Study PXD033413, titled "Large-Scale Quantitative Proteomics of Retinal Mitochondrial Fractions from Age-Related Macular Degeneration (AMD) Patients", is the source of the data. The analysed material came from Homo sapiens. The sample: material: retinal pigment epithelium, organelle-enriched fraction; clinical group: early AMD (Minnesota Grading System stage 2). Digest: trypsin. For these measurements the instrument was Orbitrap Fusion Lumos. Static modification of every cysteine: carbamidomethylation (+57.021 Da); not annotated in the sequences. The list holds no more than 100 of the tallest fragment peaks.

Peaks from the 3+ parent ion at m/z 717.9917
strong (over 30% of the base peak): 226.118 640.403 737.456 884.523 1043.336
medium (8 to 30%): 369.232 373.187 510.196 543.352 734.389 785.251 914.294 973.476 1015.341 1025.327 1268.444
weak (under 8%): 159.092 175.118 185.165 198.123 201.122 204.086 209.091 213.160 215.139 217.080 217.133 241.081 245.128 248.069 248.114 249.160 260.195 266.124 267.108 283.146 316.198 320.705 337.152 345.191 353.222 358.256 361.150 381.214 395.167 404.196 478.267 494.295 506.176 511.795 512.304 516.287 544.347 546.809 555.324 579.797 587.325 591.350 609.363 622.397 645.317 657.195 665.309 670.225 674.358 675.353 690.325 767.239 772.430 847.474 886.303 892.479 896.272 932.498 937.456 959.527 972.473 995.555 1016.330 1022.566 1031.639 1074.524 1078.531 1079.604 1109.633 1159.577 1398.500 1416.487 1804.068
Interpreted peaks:
y2: 260.20
y5: 543.35
y6: 640.40
y6²⁺: 320.71
y7: 737.46
y7²⁺: 369.23
y8: 884.52
y10: 1109.63
y10²⁺: 555.32
b3: 266.12
b4: 395.17
b5: 510.20
b6: 670.23
b7: 785.25
b8: 914.29
b9: 1043.34
b11: 1268.44
y4-NH3²⁺: 215.14
y6-H2O: 622.40
y9-NH3: 995.56
y10-NH3²⁺: 546.81
y12-H2O²⁺: 675.35
b3-H2O: 248.11
b7-H2O: 767.24
b9-H2O: 1025.33
b12-NH3: 1398.50
a8: 886.30
a9: 1015.34
int VI-CO: 185.17
int PQ-CO: 198.12
int VI: 213.16
int FP-CO: 217.13
int PQ: 226.12
int FP: 245.13
int HE: 267.11
int PQF: 373.19
int PPSV: 381.21
int PPPSV: 478.27
int PPSVI: 494.30
int PPPSVI: 591.35
Best candidate: GAHEDCDEEPQFPPPSVIK - confident, 99%
Modified residues: only the fixed ones | Formula: C93H138N24O33S | Calculated mass: 2150.9579 Da | Precursor mass error: -2.1 ppm | Matched intensity: 73% | Bonds covered: 12 of 18 | Protein: Electrogenic sodium bicarbonate cotransporter 4 (SLC4A5, Q9BY07) | Location: 1090-1108 | Species: Homo sapiens | Order not fixed by the main ion series: G1-H3, P10-Q11, P15-V17, I18-K19